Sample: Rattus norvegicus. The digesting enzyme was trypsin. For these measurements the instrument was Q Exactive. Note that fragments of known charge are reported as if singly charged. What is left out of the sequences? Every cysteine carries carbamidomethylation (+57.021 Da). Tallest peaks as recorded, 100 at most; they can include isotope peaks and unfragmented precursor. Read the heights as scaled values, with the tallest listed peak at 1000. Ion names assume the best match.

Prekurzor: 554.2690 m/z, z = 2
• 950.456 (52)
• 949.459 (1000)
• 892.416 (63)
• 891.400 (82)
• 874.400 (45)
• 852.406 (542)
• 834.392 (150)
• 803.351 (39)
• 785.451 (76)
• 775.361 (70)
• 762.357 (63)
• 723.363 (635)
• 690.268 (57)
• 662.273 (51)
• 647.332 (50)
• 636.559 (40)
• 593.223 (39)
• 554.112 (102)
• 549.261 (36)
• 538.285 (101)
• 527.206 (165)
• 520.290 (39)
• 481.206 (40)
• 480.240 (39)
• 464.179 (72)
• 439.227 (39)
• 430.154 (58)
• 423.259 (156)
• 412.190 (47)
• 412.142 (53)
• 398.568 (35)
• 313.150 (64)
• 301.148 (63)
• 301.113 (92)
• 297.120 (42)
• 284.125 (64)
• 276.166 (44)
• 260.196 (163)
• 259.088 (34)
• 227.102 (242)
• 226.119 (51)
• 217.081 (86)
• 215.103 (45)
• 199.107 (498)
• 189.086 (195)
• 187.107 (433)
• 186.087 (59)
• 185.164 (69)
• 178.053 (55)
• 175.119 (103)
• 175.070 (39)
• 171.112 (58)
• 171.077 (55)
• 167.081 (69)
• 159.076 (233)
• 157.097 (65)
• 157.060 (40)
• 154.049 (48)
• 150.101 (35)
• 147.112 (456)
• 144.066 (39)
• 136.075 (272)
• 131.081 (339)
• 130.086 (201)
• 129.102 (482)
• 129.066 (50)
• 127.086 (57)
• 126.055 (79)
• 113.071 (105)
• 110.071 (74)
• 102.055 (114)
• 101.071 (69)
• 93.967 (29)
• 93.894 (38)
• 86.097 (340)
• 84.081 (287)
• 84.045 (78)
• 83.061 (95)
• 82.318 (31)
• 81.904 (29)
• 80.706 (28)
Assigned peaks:
m/z 84.045: immonium E-H2O
m/z 84.081: immonium K-NH3
m/z 86.097: immonium L/I
m/z 101.071: immonium Q
m/z 102.055: immonium E
m/z 129.102: y1-H2O
m/z 130.086: y1-NH3
m/z 131.081: a2
m/z 136.075: immonium Y
m/z 147.112: y1
m/z 159.076: b2
m/z 186.087: int. GQ
m/z 199.107: int. PE-CO
m/z 227.102: int. PE
m/z 260.196: y2
m/z 284.125: int. PEG
m/z 301.113: int. GQD
m/z 423.259: y3
m/z 430.154: int. EGQD
m/z 464.179: int. GQDY
m/z 527.206: int. PEGQD
m/z 538.285: y4
m/z 690.268: int. PEGQDY
m/z 723.363: y6
m/z 834.392: y7-H2O
m/z 852.406: y7
m/z 949.459: y8
m/z 950.456: y8 isotope
Best match: ASPEGQDYLK
Confidence: very strong, 99%
Modifications: none | Chemical formula: C48H74N12O18 | Calculated monoisotopic mass: 1106.5244 Da | Bonds covered: 7 of 9 | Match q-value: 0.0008 | Protein's organism: Rattus norvegicus